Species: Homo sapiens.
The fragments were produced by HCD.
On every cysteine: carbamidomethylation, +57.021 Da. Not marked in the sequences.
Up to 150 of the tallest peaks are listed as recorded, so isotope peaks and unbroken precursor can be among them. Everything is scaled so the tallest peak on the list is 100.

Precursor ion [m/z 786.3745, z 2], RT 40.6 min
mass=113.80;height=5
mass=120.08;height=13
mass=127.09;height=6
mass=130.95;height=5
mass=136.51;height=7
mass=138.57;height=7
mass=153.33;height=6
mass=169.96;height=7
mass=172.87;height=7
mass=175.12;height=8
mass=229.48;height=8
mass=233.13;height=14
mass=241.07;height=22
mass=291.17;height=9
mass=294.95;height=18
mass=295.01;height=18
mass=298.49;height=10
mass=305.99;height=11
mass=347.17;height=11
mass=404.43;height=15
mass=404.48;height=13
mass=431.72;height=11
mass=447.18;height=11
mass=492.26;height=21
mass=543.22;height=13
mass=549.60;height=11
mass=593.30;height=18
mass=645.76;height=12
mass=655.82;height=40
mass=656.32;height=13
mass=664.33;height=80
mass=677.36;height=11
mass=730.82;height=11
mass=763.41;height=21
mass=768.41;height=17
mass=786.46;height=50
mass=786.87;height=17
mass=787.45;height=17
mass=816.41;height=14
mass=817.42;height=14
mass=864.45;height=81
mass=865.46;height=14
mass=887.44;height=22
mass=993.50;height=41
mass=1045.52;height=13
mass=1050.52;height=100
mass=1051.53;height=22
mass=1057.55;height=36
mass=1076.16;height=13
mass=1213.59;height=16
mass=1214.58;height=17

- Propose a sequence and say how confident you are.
  FGGPYGETVATGPYR
Probability correct: 99%
Alternative assignments: none close

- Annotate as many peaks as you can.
  y_1 (175.12) | y_4 (492.26) | y_5 (593.30) | y_6 (664.33) | y_7 (763.41) | y_8 (864.45) | y_9 (993.50) | y_10 (1050.52) | y_11 (1213.59) | y_12^2 (655.82) | imm(F) (120.08) | y_12^2 M+1 (656.32) | y_8 M+1 (865.46) | y_10 M+1 (1051.53) | y_11 M+1 (1214.58)

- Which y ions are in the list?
  y1, y4, y5, y6, y7, y8, y9, y10, y11 and y12.

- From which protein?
  Constitutive coactivator of PPAR-gamma-like protein 1 (FAM120A, Q9NZB2), residues 894 to 908.

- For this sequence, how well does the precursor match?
  Computed m/z 786.3781, giving -4.6 ppm error.